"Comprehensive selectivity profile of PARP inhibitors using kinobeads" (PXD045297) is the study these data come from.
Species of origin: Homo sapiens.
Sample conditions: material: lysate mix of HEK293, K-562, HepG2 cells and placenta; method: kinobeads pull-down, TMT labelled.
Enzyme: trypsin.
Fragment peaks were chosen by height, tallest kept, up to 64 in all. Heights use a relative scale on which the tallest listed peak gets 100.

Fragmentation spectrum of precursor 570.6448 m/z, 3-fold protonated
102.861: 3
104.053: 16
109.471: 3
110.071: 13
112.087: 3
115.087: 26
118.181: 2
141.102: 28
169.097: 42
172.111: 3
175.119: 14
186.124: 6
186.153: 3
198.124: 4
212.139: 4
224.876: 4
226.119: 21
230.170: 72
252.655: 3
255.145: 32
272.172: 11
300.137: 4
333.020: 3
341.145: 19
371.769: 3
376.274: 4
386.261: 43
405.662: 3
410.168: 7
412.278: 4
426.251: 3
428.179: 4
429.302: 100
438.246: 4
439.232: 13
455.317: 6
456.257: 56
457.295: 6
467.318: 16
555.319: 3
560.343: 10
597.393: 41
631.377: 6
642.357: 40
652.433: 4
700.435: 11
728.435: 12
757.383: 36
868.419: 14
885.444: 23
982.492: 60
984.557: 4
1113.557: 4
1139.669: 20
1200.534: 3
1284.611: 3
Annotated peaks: 175.119 = y(1) +R | 272.172 = y(2) +P | 456.257 = y(4) +PS | 555.319 = y(5) +V | 642.357 = y(6) +S | 757.383 = y(7) +D | 885.444 = y(8) +Q | 982.492 = y(9) +P | 429.302 = b(2) +AK[+229.1629] | 597.393 = b(4) +PA | 728.435 = b(5) +M | 255.145 = y(2)-NH3 | 438.246 = y(4)-H2O | 439.232 = y(4)-NH3 | 868.419 = y(8)-NH3 | 412.278 = b(2)-NH3 | 700.435 = a(5) | 141.102 = int(PA-CO) | 169.097 = int(PA) | 198.124 = int(PQ-CO) | 226.119 = int(PQ) | 300.137 = int(PAM) | 341.145 = int(PQD) | 428.179 = int(PQDS) | 455.317 = int(K[+229.1629]P) | 104.053 = imm M | 112.087 = imm R-NH3 | 230.170 = tag ion
Likeliest peptide: AK[+229.1629]PAMPQDSVPSPR
Certainty: high, 99%
Also possible: none found
Explained intensity: 77% | Bond coverage: 10 of 13 | From protein: ATP-citrate synthase (ACLY, P53396) | Organism: Homo sapiens | Neutral mass: 1708.913 Da | Stretches of unproven order: A1-K2, P3-A4, P11-S12